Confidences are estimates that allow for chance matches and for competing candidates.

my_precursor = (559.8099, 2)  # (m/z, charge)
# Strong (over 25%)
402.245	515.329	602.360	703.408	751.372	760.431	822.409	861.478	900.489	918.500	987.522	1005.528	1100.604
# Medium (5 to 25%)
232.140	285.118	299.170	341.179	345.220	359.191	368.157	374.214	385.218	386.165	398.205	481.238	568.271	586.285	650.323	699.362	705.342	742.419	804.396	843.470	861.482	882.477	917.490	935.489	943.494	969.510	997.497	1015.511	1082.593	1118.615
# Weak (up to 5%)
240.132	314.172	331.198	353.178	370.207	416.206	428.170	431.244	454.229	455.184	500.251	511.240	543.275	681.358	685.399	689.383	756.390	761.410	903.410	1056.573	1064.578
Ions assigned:
- 232.140: y2 +GR
- 345.220: y3 +I
- 402.245: y4 +G
- 515.329: y5 +L
- 602.360: y6 +S
- 703.408: y7 +T
- 760.431: y8 +G
- 861.478: y9 +T
- 431.244: y9^2+
- 918.500: y10 +G
- 1005.528: y11 +S
- 359.191: b4
- 385.218: y4-NH3
- 685.399: y7-H2O
- 742.419: y8-H2O
- 843.470: y9-H2O
- 900.489: y10-H2O
- 987.522: y11-H2O
- 240.132: b3-H2O
- 341.179: b4-H2O
- 398.205: b5-H2O
- 586.285: b7-H2O
- 699.362: b8-H2O
- 756.390: b9-H2O
- 331.198: a4
- 1118.615: prec
Best candidate: LSGTGTSLGIGR (99%)
Modifications: none | Intensity explained: 64% | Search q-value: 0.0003 | Source protein: S-layer protein (rsaA, P35828) | Position in protein: 518-529 | Organism: Caulobacter vibrioides | Neutral mass: 1117.605 Da | Residues whose order the peaks leave open: G11-R12

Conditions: The biological material was derived from Caulobacter vibrioides NA1000. Experimental condition: strain: NA1000; material: whole cells. The peptides come from proteins digested with trypsin. Data acquired on timsTOF Pro.